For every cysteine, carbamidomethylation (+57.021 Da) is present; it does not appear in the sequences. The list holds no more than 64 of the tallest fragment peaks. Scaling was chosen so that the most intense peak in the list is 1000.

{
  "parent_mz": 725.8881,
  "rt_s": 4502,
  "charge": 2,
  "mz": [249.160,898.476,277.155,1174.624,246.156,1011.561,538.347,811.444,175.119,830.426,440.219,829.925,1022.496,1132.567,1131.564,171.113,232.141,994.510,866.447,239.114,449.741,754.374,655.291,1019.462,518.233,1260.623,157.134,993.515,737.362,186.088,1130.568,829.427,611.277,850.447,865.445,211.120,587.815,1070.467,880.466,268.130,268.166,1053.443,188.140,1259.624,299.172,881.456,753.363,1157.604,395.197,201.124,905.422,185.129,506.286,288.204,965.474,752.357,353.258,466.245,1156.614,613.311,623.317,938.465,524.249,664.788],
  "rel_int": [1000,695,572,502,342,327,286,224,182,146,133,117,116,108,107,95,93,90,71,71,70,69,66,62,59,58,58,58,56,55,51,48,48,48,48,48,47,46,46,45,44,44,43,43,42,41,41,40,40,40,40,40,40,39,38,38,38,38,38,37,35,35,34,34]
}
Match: YIYLSGTDHIIR (high)
Elemental formula: C67H103N17O19; Calculated monoisotopic mass: 1449.7616 Da; Intensity explained: 59%; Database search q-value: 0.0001; Taxon: Bombyx mori; Neutral mass: 1449.762 Da
Identified fragments: 175.12: y1 | 201.12: internal LS | 249.16: a2 | 277.16: b2 | 288.20: y2 | 440.22: b3 | 449.74: y8^2+ | 506.29: y9^2+ | 538.35: y4 | 587.82: y10^2+ | 811.44: y7 | 880.47: y8-H2O | 881.46: y8-NH3 | 898.48: y8 | 1011.56: y9 | 1156.61: y10-H2O | 1157.60: y10-NH3 | 1174.62: y10

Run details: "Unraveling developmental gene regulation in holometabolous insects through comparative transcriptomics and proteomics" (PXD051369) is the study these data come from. Sample organism: Bombyx mori. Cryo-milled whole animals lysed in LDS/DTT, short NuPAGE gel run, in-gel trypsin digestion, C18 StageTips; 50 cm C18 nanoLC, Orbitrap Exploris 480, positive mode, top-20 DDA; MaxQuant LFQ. Recorded for this sample: material: whole animal; time: egg, freshly laid (white); stage: egg. Peptides were generated by digestion with trypsin. The instrument was Orbitrap Exploris 480, and the fragmentation method was HCD.